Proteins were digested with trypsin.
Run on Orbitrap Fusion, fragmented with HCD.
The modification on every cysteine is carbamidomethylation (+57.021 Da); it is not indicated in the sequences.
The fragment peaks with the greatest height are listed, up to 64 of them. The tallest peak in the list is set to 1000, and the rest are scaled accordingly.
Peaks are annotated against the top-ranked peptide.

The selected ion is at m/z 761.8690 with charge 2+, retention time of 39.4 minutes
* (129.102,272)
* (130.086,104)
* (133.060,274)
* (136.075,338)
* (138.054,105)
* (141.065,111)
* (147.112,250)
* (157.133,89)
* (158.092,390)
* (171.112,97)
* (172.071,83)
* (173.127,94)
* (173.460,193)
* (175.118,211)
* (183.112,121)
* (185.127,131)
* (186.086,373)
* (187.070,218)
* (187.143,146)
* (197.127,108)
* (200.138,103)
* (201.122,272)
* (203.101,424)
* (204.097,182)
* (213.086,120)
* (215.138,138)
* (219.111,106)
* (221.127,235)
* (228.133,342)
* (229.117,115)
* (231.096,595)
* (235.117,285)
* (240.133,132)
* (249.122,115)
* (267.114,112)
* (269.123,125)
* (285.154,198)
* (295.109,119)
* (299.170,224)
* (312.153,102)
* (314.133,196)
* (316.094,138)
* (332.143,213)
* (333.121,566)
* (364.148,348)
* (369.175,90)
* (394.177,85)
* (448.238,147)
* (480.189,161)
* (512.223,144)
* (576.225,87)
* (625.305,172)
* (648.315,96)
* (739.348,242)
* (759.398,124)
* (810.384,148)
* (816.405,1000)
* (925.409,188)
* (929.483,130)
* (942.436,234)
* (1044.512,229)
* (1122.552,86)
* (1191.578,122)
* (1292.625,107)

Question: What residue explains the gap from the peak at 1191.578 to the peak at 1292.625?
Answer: Delta = 101.047; match: threonine (T) (residue mass 101.048).

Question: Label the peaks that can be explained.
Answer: 129.102 [y1-H2O] | 130.086 [y1-NH3] | 147.112 [y1] | 203.101 [a2] | 213.086 [b2-H2O] | 231.096 [b2] | 240.133 [internal PAA] | 314.133 [b3-H2O] | 332.143 [b3] | 364.148 [internal TFD] | 369.175 [internal PAAE] | 448.238 [y4] | 576.225 [b5-H2O] | 648.315 [y6] | 816.405 [y8] | 929.483 [y9] | 1044.512 [y10] | 1191.578 [y11] | 1292.625 [y12]

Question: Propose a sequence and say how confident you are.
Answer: TETFDLPAAETAEK [very strong]

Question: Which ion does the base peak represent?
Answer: At m/z 816.405 the ion is y8, which denotes the last 8 residues (PAAETAEK), charge 1+.

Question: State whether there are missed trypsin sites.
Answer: Zero.